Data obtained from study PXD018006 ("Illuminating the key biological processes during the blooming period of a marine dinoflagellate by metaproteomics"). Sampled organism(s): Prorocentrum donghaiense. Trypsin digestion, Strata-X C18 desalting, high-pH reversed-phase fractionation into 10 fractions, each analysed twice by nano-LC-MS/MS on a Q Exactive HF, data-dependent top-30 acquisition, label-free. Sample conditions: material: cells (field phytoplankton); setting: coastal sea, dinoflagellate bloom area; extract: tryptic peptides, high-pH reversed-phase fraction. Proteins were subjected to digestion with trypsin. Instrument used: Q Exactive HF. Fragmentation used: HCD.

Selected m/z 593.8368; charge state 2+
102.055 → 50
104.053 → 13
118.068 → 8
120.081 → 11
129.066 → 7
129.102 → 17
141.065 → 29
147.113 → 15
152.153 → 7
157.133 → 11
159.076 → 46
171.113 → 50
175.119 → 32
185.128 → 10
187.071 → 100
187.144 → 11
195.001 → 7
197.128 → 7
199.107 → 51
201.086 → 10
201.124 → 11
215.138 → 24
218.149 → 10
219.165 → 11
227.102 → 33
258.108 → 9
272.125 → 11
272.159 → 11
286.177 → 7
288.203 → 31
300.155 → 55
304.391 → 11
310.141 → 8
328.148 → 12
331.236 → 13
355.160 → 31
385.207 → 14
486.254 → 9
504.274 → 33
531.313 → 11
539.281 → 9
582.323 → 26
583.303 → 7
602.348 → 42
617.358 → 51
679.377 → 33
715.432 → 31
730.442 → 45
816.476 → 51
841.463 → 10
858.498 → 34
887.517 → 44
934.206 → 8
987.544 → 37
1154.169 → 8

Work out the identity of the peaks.
147.113 y1 +K | 218.149 y2 +A | 331.236 y3 +I | 531.313 y5 +AE | 602.348 y6 +A | 715.432 y7 +L | 816.476 y8 +T | 887.517 y9 +A | 187.071 b2 +GE | 300.155 b3 +I | 129.102 y1-H2O | 201.124 y2-NH3 | 159.076 a2 | 272.159 a3 | 272.125 int(AAE) | 286.177 int(IAT) | 385.207 int(LAAE) | 102.055 immonium E

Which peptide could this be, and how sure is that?
GEIATLAAEIAK
Posterior probability: 99%

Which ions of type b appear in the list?
b2 and b3.